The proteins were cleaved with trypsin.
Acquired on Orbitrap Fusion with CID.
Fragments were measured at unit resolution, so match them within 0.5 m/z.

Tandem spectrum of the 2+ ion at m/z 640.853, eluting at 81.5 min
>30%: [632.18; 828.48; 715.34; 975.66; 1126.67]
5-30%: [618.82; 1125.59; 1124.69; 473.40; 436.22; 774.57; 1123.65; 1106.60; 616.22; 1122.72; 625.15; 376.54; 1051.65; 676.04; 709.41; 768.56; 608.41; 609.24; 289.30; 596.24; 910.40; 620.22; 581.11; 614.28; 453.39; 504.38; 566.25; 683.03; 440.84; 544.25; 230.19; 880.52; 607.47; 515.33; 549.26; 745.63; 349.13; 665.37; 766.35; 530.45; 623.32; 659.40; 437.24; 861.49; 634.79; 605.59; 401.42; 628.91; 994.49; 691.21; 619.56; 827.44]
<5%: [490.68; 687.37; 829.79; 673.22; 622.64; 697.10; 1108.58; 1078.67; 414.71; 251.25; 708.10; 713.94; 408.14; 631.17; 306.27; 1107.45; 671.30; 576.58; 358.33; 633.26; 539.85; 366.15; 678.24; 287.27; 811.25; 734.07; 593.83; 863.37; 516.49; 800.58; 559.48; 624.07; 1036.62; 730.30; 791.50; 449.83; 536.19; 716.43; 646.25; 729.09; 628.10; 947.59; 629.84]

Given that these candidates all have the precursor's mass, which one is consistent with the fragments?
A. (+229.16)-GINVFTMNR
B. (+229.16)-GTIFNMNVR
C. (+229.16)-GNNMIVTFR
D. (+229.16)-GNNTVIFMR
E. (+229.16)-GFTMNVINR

Chosen: D ((+229.16)-GNNTVIFMR).

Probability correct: 0.99
Fragment assignments:
b1: 287.27
y2: 306.27
y3-17: 436.22
y3-17+i: 437.24
y7(2+): 440.84
b3: 515.33
y4-17: 549.26
y4: 566.25
b4: 616.22
prec-18(2+): 632.18
y5: 665.37
a5: 687.37
b5: 715.34
b5+i: 716.43
y6: 766.35
b6: 828.48
y7: 880.52
a7: 947.59
b7: 975.66
y8: 994.49
b8: 1106.60
b8+i: 1107.45